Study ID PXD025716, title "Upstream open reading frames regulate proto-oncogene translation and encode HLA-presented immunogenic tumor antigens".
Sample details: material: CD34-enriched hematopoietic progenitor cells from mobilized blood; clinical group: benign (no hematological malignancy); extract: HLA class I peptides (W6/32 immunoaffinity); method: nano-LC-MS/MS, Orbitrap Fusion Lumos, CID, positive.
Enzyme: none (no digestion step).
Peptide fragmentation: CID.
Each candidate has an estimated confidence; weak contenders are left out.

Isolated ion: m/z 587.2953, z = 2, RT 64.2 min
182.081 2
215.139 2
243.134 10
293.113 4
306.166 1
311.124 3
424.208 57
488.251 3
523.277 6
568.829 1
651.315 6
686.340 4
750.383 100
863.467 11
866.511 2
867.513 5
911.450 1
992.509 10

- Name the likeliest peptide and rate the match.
  VYPQYVIEY (99%)

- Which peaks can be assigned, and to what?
  y1 182.081, internal IE-CO 215.139, internal IE 243.134, y2-H2O 293.113, y2 311.124, y3 424.208, b4 488.251, y4 523.277, b5 651.315, y5 686.340, b6 750.383, b7 863.467, y7 911.450, b8 992.509

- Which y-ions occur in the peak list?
  y1, y2, y3, y4, y5 and y7.

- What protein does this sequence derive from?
  Zinc finger CCCH-type antiviral protein 1 (ZC3HAV1, Q7Z2W4), residues 885 to 893.